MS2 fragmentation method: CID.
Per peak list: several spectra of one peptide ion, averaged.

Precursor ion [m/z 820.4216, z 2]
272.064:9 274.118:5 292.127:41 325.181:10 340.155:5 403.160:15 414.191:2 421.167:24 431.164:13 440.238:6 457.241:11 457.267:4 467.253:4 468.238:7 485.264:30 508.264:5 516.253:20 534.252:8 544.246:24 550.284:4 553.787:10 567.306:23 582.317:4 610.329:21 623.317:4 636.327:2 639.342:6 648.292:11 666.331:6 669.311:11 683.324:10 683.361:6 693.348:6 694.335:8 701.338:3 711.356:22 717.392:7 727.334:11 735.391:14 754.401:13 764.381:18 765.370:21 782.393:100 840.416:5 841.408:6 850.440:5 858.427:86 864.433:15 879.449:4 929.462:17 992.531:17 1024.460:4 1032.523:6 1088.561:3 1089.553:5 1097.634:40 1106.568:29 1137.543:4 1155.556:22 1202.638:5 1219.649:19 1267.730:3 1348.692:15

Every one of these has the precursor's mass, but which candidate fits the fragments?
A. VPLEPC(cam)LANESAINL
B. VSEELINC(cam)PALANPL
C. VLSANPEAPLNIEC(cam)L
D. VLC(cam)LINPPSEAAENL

Candidate C, VLSANPEAPLNIEC(cam)L. A count of matched b and y ions gives 0 for A, 0 for B, 16 for C and 0 for D.

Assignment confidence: 99%
Peak annotations: y2-H2O 274.118 | y2 292.127 | internal-PLN 325.181 | y3-H2O 403.160 | y3 421.167 | a5 457.267 | b5-H2O 467.253 | b5-NH3 468.238 | b5 485.264 | internal-PEAPL 508.264 | y4 534.252 | internal-PLNIE 567.306 | b6 582.317 | y5 648.292 | a7 683.361 | b7-H2O 693.348 | b7-NH3 694.335 | b7 711.356 | internal-PLNIEC(cam) 727.334 | a8 754.401 | b8-H2O 764.381 | b8-NH3 765.370 | b8 782.393 | y7-H2O 840.416 | y7-NH3 841.408 | y7 858.427 | b9 879.449 | y8 929.462 | b10 992.531 | b11-H2O 1088.561 | b11 1106.568 | y10-H2O 1137.543 | y10 1155.556 | b12 1219.649 | b13 1348.692